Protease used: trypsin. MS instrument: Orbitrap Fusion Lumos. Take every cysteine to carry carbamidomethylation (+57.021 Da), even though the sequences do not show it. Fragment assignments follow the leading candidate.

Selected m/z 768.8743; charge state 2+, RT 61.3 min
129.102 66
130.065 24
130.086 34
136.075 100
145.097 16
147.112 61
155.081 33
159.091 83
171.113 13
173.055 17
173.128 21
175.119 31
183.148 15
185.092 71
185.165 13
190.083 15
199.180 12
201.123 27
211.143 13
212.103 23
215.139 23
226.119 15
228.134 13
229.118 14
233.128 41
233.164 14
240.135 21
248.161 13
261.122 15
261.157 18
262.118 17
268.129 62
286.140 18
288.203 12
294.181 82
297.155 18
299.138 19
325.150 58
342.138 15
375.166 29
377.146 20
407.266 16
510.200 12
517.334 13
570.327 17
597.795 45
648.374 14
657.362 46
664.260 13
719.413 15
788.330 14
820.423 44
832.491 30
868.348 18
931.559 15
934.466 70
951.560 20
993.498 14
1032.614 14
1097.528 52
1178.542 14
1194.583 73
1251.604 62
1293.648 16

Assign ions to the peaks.
147.112 = y1, 294.181 = y2, 407.266 = y3, 570.327 = y4, 657.362 = y5, 820.423 = y6, 934.466 = y7, 1097.528 = y8, 1194.583 = y9, 597.795 = y9++, 1251.604 = y10, 185.092 = b2, 286.140 = b3, 129.102 = y1-H2O, 130.086 = y1-NH3, 268.129 = b3-H2O, 325.150 = b4-H2O, 155.081 = int GP, 233.128 = int PY-CO, 261.122 = int PY, 375.166 = int PYN, 136.075 = Y immonium

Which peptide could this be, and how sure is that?
[Acetyl]-AATGPYNYSYIFK
Match confidence: high, 99%
Other contenders: n/a

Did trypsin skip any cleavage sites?
No, none.

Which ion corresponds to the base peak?
You are looking at Y immonium at m/z 136.075, which corresponds to the immonium ion of tyrosine.